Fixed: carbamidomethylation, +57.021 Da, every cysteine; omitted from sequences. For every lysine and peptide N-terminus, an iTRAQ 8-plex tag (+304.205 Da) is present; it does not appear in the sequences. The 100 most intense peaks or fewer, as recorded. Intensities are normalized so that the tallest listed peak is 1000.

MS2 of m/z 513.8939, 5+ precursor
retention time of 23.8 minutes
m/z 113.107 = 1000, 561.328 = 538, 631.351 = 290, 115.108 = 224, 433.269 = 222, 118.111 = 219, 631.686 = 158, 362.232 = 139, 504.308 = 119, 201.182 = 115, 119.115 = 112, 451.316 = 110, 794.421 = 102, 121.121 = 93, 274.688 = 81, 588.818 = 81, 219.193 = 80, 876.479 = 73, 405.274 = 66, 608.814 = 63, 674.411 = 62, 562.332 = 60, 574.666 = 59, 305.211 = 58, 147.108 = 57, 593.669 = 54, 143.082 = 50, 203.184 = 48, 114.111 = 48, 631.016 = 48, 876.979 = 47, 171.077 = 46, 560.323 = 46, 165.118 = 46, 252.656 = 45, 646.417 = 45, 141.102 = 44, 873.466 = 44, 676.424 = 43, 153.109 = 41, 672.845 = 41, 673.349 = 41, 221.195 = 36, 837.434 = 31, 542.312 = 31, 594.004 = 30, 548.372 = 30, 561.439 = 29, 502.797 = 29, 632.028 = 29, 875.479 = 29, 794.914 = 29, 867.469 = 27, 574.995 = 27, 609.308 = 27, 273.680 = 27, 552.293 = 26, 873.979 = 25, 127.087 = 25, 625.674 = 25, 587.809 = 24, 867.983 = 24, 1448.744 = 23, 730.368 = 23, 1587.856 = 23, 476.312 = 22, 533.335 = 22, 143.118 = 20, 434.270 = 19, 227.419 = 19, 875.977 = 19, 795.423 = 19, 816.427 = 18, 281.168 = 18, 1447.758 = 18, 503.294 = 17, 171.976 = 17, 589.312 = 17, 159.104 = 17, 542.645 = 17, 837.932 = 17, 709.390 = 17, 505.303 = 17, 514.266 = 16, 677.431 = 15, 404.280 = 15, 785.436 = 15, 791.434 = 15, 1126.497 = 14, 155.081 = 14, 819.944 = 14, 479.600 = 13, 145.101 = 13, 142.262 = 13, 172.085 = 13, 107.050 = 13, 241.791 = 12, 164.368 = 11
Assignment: GAAGLP[Oxidation]GP[Oxidation]KGDRGDAGPK
Match confidence: 0.70
Could also be: anything else [0.30]
Observed mass: 2564.433 Da
Marked peaks:
- reporter, 113.107
- reporter, 114.111
- reporter, 115.108
- reporter, 118.111
- reporter, 119.115
- reporter, 121.121
- internal GP-CO, 127.087
- internal AA, 143.082
- internal GP, 155.081
- internal P[Oxidation]G, 171.077
- y2++, 274.688
- cleaved tag, 305.211
- b1, 362.232
- a2, 405.274
- b2, 433.269
- b2 13C, 434.270
- y1, 451.316
- a3, 476.312
- y7++, 502.797
- y7++ 13C, 503.294
- b3, 504.308
- a4, 533.335
- y2, 548.372
- b4, 561.328
- b4 13C, 562.332
- y11+++, 574.666
- y11+++ 13C, 574.995
- y9++, 588.818
- y12+++, 593.669
- y12+++ 13C, 594.004
- y13+++, 631.351
- y13+++ 13C, 631.686
- a5, 646.417
- b5, 674.411
- y4, 676.424
- y4 13C, 677.431

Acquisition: The sample derives from Capra hircus. Recorded for this sample: strain: Anhui white goat; material: ovary; itraq mix: prepubertal and pubertal ovaries. Cleavage enzyme: trypsin. MS instrument: Q Exactive HF.